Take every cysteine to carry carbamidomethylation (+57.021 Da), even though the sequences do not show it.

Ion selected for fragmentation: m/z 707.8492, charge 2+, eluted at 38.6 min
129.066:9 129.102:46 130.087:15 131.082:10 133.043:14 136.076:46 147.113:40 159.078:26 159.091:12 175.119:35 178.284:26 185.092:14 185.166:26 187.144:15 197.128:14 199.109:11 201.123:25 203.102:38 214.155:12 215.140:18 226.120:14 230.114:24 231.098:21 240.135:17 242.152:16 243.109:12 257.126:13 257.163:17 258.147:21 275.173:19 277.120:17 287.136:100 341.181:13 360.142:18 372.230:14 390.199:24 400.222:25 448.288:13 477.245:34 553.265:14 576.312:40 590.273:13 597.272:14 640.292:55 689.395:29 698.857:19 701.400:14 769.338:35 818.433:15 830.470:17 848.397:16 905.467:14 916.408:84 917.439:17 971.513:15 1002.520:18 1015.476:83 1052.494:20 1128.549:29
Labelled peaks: y1 147.113 | y2 275.173 | y3 390.199 | y4 553.265 | y5 640.292 | y6 769.338 | y7 916.408 | y8 1015.476 | y9 1128.549 | b2 159.078 | b3 287.136 | b4 400.222 | y1-H2O 129.102 | y1-NH3 130.087 | y2-H2O 257.163 | y2-NH3 258.147 | a2 131.082 | int QI-CO 214.155 | int QI 242.152 | int FE 277.120 | immonium Y 136.076
Likeliest peptide: TGQIVFESYDQK
Posterior probability: 99%
Competing matches: none
Mods: none | Chemical formula: C63H95N15O22 | Monoisotopic mass: 1413.6776 Da | Precursor mass error: +4.4 ppm | Intensity explained: 51% | Bond coverage: 10 of 11 | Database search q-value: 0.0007 | Observed mass: 1413.684 Da | Residues the ladder does not order: T1-G2

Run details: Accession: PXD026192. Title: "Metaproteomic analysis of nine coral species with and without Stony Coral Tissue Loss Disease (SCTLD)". Experimental condition: organism: Colpophyllia natans; material: coral nubbin (tissue with skeleton). The proteins were cleaved with trypsin. Recorded on Orbitrap Fusion Lumos.